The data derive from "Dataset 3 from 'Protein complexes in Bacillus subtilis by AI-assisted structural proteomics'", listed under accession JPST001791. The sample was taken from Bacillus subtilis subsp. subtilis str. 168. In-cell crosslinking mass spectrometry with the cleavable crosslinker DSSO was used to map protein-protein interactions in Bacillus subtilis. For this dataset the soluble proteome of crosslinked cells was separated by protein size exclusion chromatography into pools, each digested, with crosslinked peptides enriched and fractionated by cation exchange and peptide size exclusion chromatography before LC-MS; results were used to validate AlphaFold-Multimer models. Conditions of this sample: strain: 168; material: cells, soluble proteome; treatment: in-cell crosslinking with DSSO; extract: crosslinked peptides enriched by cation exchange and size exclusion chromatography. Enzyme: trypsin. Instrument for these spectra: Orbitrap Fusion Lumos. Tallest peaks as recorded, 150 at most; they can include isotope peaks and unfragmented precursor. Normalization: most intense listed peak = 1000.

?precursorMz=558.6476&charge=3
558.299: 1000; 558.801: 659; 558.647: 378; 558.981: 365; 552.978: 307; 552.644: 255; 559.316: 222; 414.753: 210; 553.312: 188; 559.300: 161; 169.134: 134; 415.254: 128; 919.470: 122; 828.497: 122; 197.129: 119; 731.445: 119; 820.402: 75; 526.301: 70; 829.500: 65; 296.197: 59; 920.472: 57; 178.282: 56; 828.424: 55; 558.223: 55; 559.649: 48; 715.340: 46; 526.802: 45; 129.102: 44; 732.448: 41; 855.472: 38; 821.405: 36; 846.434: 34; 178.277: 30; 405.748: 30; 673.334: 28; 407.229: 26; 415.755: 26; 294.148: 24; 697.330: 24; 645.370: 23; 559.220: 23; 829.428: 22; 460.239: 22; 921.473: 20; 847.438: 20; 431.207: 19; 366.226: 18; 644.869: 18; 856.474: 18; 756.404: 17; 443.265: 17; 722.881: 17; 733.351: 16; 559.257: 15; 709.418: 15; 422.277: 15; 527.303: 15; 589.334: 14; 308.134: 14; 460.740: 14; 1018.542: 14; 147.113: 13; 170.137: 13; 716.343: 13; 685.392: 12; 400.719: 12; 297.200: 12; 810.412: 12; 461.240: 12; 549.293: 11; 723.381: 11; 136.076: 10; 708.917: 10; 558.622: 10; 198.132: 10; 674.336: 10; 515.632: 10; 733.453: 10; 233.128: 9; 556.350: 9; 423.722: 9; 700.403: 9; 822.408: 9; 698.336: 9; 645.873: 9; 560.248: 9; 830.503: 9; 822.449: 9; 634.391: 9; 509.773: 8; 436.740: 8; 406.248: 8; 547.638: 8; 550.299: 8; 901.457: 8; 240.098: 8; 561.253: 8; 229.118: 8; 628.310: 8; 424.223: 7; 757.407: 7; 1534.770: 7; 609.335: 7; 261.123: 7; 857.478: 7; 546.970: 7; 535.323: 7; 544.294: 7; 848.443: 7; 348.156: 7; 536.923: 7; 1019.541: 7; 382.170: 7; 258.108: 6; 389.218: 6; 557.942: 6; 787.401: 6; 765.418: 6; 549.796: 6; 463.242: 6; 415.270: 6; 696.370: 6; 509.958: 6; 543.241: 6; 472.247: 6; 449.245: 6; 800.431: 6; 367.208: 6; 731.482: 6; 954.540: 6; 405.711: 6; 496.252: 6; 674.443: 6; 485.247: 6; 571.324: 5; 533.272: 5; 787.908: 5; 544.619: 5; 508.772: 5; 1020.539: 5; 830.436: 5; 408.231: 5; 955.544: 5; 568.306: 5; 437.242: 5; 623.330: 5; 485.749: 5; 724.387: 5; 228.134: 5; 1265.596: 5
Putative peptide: EQKPYSLPPVKPYK - 99%
Formula: C80H124N18O21
Mass error: +1.3 ppm
Explained intensity: 47%
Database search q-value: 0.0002
Protein: Surfactin synthase subunit 3 (srfAC, Q08787)
Residues: 171-184
Fragment matches:
129.102 → y1-H2O
136.076 → imm(Y)
147.113 → y1
169.134 → internal-PV-CO
170.137 → internal-PV-CO isotope
197.129 → internal-PV
198.132 → internal-PV isotope
233.128 → b4-H2O++
240.098 → b2-H2O
258.108 → b2
261.123 → internal-PY
348.156 → internal-PYS
366.226 → y6++
389.218 → y3-H2O
407.229 → y3
408.231 → y3 isotope
414.753 → y7++
415.254 → y7++ isotope
415.755 → y7++ 2nd isotope
422.277 → internal-PPVK
423.722 → b7++
424.223 → b7++ isotope
461.240 → internal-PYSL
463.242 → b8-H2O++
472.247 → b8++
515.632 → y13+++
535.323 → y4
552.644 → precursor-H2O+++
552.978 → precursor-H2O+++ isotope
553.312 → precursor-H2O+++ 2nd isotope
558.647 → precursor+++
558.981 → precursor+++ isotope
628.310 → b5-H2O
634.391 → y5
644.869 → y11++
645.370 → y11++ isotope
645.873 → y11++ 2nd isotope
700.403 → y12-NH3++
708.917 → y12++
709.418 → y12++ isotope
715.340 → b6-H2O
716.343 → b6-H2O isotope
731.445 → y6
732.448 → y6 isotope
733.351 → b6
733.453 → y6 2nd isotope
828.424 → b7-H2O
828.497 → y7
829.428 → b7-H2O isotope
829.500 → y7 isotope
830.436 → b7-H2O 2nd isotope
830.503 → y7 2nd isotope
846.434 → b7
847.438 → b7 isotope
848.443 → b7 2nd isotope